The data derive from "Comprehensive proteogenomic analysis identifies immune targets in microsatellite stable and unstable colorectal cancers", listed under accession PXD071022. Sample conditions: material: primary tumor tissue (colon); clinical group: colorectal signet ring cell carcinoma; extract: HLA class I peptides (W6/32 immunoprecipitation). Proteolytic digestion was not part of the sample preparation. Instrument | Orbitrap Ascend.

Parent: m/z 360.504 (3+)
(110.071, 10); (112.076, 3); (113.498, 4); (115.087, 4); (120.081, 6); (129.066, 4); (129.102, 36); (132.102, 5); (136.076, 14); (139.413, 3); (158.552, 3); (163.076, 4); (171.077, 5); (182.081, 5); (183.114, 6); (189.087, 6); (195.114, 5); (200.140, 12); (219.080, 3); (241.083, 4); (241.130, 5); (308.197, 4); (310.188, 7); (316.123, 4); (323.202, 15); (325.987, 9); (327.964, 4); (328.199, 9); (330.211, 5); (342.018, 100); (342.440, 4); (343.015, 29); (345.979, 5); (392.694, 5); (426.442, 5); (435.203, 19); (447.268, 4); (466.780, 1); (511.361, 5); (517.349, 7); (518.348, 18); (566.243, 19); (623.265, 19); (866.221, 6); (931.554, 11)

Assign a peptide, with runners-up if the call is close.
KAQEGMREM (confidence 99%)

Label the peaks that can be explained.
b2-17 (183.11) | b2 (200.14) | b3-18 (310.19) | b3 (328.20) | b7-17^2 (392.69) | y3 (435.20) | y4 (566.24) | y5 (623.27)

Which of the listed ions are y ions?
y3, y4 and y5.

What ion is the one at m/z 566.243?
m/z 566.243, ion y4, the last 4 residues (MREM), charge 1+.

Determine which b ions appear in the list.
b2 and b3.